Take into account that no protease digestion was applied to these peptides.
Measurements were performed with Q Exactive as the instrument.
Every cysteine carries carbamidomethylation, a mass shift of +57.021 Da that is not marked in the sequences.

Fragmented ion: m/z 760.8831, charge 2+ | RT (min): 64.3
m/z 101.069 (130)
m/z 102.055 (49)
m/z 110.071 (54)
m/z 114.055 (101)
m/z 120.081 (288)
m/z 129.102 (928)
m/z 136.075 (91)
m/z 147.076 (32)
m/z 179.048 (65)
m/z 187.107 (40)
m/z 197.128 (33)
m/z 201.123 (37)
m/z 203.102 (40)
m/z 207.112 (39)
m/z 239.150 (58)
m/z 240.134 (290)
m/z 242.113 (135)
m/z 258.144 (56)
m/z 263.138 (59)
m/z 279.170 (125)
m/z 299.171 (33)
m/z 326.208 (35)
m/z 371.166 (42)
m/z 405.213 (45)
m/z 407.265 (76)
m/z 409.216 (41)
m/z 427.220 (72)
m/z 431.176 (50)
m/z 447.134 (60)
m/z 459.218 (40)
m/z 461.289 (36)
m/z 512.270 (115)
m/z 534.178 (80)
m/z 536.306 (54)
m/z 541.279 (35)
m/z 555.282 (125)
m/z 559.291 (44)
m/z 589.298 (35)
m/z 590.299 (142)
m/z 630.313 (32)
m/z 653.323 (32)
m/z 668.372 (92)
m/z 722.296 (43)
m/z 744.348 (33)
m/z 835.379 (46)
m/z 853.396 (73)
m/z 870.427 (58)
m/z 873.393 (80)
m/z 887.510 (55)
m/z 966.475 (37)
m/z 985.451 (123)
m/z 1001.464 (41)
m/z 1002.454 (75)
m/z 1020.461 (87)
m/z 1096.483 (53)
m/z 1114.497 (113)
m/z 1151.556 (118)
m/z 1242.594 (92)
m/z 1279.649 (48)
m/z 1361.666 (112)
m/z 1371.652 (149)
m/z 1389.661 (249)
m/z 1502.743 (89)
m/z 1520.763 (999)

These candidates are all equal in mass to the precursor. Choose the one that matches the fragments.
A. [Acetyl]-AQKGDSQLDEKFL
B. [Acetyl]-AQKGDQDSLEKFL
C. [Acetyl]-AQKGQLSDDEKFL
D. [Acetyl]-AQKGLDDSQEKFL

C ([Acetyl]-AQKGQLSDDEKFL). Series b and y, matched ions: 12 for A, 11 for B, 16 for C and 11 for D.

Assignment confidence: secure, 99%
Fragment assignments:
immonium E: 102.055
b1: 114.055
immonium F: 120.081
b2: 242.113
y2: 279.170
internal-GQL: 299.171
internal-EKF: 405.213
y3: 407.265
b4-18: 409.216
internal-LSDD: 431.176
internal-SDDE: 447.134
y4: 536.306
b5: 555.282
b6: 668.372
y7-18: 835.379
y7: 853.396
b8: 870.427
y8: 966.475
b9: 985.451
b10-18: 1096.483
b10: 1114.497
y10: 1151.556
b11: 1242.594
y11: 1279.649
a12: 1361.666
b12-18: 1371.652
b12: 1389.661
precursor: 1520.763